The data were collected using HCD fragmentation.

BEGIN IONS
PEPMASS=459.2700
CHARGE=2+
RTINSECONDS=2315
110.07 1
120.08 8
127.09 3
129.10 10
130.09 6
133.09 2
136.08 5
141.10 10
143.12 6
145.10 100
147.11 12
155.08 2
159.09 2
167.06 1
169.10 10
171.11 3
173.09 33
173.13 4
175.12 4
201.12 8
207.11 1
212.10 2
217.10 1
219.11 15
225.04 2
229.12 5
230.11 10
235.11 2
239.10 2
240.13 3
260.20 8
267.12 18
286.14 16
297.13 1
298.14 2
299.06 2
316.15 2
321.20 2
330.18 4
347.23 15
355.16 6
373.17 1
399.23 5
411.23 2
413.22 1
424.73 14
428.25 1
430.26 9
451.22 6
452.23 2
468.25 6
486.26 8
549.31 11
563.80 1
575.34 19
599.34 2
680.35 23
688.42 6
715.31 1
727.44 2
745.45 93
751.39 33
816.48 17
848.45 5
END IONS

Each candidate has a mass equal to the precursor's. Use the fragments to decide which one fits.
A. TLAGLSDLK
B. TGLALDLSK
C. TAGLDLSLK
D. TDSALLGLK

Answer: C

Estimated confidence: confident
Annotated peaks: 147.11 y1; 260.20 y2; 347.23 y3; 575.34 y5; 688.42 y6; 745.45 y7; 816.48 y8; 173.09 b2; 230.11 b3; 129.10 y1-18; 130.09 y1-17; 155.08 b2-18; 212.10 b3-18; 145.10 a2; 143.12 GL-28 internal; 171.11 GL internal; 173.13 LS-28 internal; 201.12 LS internal; 229.12 LD internal; 286.14 GLD internal; 298.14 DLS-18 internal; 316.15 DLS internal; 399.23 GLDL internal